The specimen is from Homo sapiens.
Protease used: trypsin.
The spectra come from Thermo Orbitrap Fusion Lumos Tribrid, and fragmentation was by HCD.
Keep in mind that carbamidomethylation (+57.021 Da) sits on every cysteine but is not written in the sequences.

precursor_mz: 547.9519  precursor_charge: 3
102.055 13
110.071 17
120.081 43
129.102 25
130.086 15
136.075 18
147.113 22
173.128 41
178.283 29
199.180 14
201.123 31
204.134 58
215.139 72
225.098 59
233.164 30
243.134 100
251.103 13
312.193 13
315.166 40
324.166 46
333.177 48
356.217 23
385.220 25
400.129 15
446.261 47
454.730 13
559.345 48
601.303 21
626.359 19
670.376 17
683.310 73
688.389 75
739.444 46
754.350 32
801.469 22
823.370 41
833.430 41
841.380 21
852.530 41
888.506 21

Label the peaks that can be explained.
102.055  imm. E
110.071  imm. H
129.102  y1-H2O
130.086  y1-NH3
147.113  y1
173.128  int(SL-CO)
201.123  int(SL)
204.134  y2
215.139  int(LE-CO)
225.098  b2
243.134  int(LE)
315.166  y3-H2O
324.166  b3
333.177  y3
356.217  int(LEL)
446.261  y4
559.345  y5
670.376  y6-H2O
683.310  b8
688.389  y6
754.350  b9
801.469  y7
823.370  b10-H2O
841.380  b10
888.506  y8

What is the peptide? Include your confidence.
SHVSTGGGASLELLEGK, probability 0.99